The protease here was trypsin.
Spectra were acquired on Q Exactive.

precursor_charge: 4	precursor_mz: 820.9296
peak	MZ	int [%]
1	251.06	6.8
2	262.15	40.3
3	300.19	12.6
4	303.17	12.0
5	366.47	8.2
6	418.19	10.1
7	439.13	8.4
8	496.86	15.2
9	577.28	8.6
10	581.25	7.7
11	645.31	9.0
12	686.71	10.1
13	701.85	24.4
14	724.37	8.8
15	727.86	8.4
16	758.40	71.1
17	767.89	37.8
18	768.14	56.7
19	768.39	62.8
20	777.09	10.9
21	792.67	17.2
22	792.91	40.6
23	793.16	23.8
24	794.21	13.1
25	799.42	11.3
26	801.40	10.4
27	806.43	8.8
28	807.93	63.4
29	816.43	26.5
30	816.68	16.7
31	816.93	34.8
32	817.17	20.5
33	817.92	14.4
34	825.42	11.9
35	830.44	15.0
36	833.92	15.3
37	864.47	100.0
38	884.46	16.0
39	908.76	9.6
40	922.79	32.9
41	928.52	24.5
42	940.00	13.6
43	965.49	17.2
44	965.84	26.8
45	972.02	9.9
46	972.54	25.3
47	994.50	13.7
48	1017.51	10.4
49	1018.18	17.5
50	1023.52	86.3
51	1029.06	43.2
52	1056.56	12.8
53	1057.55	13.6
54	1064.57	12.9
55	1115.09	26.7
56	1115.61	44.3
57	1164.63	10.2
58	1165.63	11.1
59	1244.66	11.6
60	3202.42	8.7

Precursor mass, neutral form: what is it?
Neutral mass = 4 × (m/z − 1.00728) = 3279.689 Da.

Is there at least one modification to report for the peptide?
Yes, as follows: carbamidomethylation on C8.

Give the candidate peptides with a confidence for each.
IVSSKDYC(+57.02)VTANSKLVIITAGARQQEGESR 0.99

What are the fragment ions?
262.15 is y2 | 300.19 is b3 | 303.17 is SSK internal | 418.19 is SSKD internal | 439.13 is DYC(+57.02) internal | 577.28 is b10 2+ | 645.31 is y12 2+ | 701.85 is y13 2+ | 758.40 is y14 2+ | 767.89 is y28 4+ | 768.14 is y28 4+ M+1 | 768.39 is b14-H2O 2+ | 799.42 is y15-NH3 2+ | 807.93 is y15 2+ | 816.43 is prec-H2O 4+ | 816.68 is prec-NH3 4+ | 816.93 is prec-NH3 4+ M+1 | 825.42 is b15-NH3 2+ | 833.92 is b15 2+ | 864.47 is y16 2+ | 884.46 is y24 3+ | 922.79 is y25 3+ | 928.52 is y17 2+ | 940.00 is b17 2+ | 965.49 is y26 3+ | 972.02 is y18 2+ | 994.50 is y27 3+ | 1023.52 is y28 3+ | 1029.06 is y19 2+ | 1056.56 is y29 3+ | 1064.57 is y20 2+ | 1115.09 is y21 2+ | 1164.63 is y22 2+ | 1244.66 is y23 2+